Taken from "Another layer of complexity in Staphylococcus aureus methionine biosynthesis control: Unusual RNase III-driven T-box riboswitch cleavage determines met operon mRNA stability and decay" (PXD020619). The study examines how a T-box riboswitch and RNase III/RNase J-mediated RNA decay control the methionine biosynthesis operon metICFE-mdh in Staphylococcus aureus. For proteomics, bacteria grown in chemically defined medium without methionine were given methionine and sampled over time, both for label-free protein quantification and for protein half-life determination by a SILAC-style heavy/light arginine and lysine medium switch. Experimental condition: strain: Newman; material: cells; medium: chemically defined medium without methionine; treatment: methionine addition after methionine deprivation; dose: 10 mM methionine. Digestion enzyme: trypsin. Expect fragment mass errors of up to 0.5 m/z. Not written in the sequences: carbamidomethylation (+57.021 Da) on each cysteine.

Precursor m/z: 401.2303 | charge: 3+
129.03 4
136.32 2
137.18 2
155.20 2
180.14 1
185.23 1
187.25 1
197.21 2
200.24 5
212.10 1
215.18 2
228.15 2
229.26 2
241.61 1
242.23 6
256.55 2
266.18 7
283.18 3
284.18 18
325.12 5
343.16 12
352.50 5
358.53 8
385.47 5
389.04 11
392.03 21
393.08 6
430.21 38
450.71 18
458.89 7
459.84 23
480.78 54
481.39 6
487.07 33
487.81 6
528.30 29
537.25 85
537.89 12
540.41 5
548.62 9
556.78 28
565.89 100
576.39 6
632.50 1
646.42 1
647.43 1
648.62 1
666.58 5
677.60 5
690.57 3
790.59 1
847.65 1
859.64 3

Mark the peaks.
155.20 -> y1+ | 284.18 -> y2+ | 200.24 -> y3++ | 859.64 -> y7+ | 430.21 -> y7++ | 480.78 -> y8++ | 537.25 -> y9++ | 358.53 -> y9+++ | 565.89 -> y10++ | 129.03 -> b2+ | 242.23 -> b3+ | 343.16 -> b4+ | 690.57 -> b7+ | 459.84 -> b9++ | 137.18 -> y1-H2O+ | 266.18 -> y2-H2O+ | 528.30 -> y9-H2O++ | 556.78 -> y10-H2O++ | 450.71 -> b9-H2O++

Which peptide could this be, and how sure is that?
AGLTPNK(+8)LDEK(+8), 0.99

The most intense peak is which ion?
mz=565.89; ion=y10++; description=the last 10 residues (GLTPNKLDEK), charge 2+

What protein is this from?
Uncharacterized protein (NWMN_0651, A0A0H3K7G8), residues 146 to 156.